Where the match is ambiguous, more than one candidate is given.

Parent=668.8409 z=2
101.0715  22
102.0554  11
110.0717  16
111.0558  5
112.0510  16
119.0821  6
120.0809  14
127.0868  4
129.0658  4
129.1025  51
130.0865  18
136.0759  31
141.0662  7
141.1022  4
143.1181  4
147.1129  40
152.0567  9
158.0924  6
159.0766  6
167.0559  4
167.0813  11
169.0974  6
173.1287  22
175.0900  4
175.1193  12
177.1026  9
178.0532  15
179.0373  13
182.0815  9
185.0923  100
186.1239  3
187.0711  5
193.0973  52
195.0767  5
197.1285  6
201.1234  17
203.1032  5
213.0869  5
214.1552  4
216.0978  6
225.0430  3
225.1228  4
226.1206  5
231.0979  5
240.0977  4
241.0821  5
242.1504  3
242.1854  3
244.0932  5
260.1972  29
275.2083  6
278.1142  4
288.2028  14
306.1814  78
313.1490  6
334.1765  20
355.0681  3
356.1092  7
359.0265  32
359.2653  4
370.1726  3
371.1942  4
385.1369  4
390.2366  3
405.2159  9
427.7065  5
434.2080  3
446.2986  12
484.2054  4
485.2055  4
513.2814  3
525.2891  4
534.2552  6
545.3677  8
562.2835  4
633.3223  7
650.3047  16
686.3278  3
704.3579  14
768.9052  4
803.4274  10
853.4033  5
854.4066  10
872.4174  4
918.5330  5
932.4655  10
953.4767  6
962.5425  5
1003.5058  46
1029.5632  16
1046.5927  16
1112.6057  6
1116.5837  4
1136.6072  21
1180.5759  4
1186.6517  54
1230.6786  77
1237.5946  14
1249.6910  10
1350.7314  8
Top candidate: [Carbamidomethyl]-YLAEVAAGDDKK [probable, 85%]; else other [outside chance, 15%]
Mods: carbamidomethylation on the N-terminus | Monoisotopic mass: 1335.6670 Da | Precursor mass error: +0.2 ppm | Explained intensity: 34% | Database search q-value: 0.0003 | Protein: 14-3-3 protein zeta/delta (Ywhaz, P63101) | Observed mass: 1335.667 Da | Residues whose order the peaks leave open: G8-D9
Annotated peaks: 147.1129 = y1, 275.2083 = y2, 390.2366 = y3, 562.2835 = y5, 803.4274 = y8, 932.4655 = y9, 1003.5058 = y10, 1116.5837 = y11, 334.1765 = b2, 405.2159 = b3, 534.2552 = b4, 633.3223 = b5, 704.3579 = b6, 129.1025 = y1-H2O, 130.0865 = y1-NH3, 193.0973 = a1, 306.1814 = a2, 242.1504 = internal VAA, 244.0932 = internal AGD, 371.1942 = internal AEVA, 102.0554 = imm. E, 136.0759 = imm. Y

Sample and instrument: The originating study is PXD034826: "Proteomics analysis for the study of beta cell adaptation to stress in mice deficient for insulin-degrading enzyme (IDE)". Sample: Mus musculus. Recorded for this sample: strain: NOD; material: pancreatic islets. Proteolytic enzyme: trypsin. Run on timsTOF. Where isotope peaks gave a fragment's charge, it was converted to its singly charged m/z.